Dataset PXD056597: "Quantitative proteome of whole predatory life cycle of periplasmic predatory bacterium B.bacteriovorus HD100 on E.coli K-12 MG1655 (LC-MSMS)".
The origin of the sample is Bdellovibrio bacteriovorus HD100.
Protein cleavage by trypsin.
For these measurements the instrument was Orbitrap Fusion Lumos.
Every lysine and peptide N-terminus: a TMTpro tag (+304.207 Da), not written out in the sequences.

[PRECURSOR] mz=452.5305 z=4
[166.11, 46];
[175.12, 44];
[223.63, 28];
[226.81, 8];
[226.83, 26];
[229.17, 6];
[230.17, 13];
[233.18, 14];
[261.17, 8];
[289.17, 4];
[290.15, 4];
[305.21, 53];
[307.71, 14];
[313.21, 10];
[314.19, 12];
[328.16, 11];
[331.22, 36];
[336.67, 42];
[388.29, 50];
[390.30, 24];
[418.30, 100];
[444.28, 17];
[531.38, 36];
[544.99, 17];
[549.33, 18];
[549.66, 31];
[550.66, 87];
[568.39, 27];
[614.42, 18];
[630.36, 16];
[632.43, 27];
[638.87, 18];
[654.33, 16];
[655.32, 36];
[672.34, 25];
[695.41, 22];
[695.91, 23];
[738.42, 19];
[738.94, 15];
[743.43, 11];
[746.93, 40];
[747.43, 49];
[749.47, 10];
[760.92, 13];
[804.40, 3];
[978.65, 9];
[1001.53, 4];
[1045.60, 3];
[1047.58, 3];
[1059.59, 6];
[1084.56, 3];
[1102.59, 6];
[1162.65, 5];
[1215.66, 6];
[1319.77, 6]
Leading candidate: IITAKPEDRR, 99%
PTMs: only the fixed ones; Elemental formula: C67[13C]14H141N19[15N]4O22; Theoretical neutral mass: 1806.0973 Da; Intensity explained: 56%; Bonds covered: 7 of 9; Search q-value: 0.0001; Organism: Bdellovibrio bacteriovorus; Observed mass: 1806.093 Da; Order not fixed by the main ion series: A4-K5, P6-E7
Explained peaks: 175.12 = y1 | 331.22 = y2 | 166.11 = y2^2 | 223.63 = y3^2 | 672.34 = y5 | 336.67 = y5^2 | 638.87 = y8^2 | 695.41 = y9^2 | 418.30 = b1 | 531.38 = b2 | 632.43 = b3 | 568.39 = b5^2 | 738.94 = b8^2 | 313.21 = y2-H2O | 314.19 = y2-NH3 | 654.33 = y5-H2O | 655.32 = y5-NH3 | 328.16 = y5-NH3^2 | 614.42 = b3-H2O | 390.30 = a1 | 305.21 = tag ion | 695.91 = y9^2+i